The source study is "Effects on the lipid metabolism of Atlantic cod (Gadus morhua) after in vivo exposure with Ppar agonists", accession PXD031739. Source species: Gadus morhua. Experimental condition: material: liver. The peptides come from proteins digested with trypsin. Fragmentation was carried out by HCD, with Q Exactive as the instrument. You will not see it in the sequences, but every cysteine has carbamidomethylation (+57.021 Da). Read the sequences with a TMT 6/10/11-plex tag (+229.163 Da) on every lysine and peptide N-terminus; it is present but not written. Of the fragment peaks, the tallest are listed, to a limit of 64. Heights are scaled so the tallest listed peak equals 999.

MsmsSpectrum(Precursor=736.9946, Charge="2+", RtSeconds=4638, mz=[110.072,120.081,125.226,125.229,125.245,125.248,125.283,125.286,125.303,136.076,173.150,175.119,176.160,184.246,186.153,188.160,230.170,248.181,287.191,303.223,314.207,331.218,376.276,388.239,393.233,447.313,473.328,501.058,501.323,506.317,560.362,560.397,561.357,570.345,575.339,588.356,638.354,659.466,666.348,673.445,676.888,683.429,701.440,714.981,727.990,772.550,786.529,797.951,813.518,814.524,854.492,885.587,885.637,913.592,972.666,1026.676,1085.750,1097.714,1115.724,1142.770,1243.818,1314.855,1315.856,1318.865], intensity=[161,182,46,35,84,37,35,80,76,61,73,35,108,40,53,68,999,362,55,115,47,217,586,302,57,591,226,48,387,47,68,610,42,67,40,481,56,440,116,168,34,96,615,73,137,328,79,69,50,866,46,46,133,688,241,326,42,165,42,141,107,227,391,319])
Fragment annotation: tag ion = 230.170; a1+ = 303.223; LSL internal = 314.207; b1+ = 331.218; y1+ = 376.276; b2+ = 388.239; y2+ = 447.313; a3+ = 473.328; b3+ = 501.323; a4+ = 560.362; y3+ = 560.397; b4-H2O+ = 570.345; b4+ = 588.356; y4+ = 659.466; a5+ = 673.445; b5-H2O+ = 683.429; b5+ = 701.440; precursor-H2O++ = 727.990; y5+ = 772.550; a6+ = 786.529; b6+ = 814.524; y6+ = 885.637; b7+ = 913.592; y7+ = 972.666; b8+ = 1026.676; y8+ = 1085.750; b9+ = 1097.714; y9+ = 1142.770
ID: TGLSLLVIAK
Confidence in the match: 0.99
Also possible: none found
Modified residues: only the fixed ones; Precursor error: +0.2 ppm; Share of listed intensity explained: 73%; Backbone bonds with an ion: 9 of 9; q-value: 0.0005; Protein's organism: Gadus morhua